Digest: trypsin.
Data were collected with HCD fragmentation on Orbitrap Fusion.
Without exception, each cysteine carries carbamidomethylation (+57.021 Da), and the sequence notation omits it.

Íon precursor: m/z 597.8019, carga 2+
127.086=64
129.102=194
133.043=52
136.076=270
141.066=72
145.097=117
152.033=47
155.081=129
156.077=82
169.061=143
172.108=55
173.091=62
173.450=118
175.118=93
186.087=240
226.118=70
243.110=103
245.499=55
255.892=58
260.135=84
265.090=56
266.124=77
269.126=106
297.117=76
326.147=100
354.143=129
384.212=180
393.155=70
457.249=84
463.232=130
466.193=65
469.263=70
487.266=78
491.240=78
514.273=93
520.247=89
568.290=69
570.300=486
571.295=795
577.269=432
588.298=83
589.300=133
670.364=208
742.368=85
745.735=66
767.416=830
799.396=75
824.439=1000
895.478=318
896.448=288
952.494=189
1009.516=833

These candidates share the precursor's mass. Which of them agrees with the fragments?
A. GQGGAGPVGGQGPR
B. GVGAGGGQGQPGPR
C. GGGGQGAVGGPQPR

Choose A, GQGGAGPVGGQGPR. Matched b and y fragment ions: 13 for A, 2 for B and 1 for C.

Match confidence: 0.99
Assigned peaks: 127.086: int GP-CO, 155.081: int GP, 169.061: b2-NH3, 175.118: y1, 186.087: b2, 226.118: int AGP, 243.110: b3, 354.143: b5-NH3, 384.212: y8++, 457.249: y4, 514.273: y5, 571.295: y6, 670.364: y7, 767.416: y8, 824.439: y9, 895.478: y10, 952.494: y11, 1009.516: y12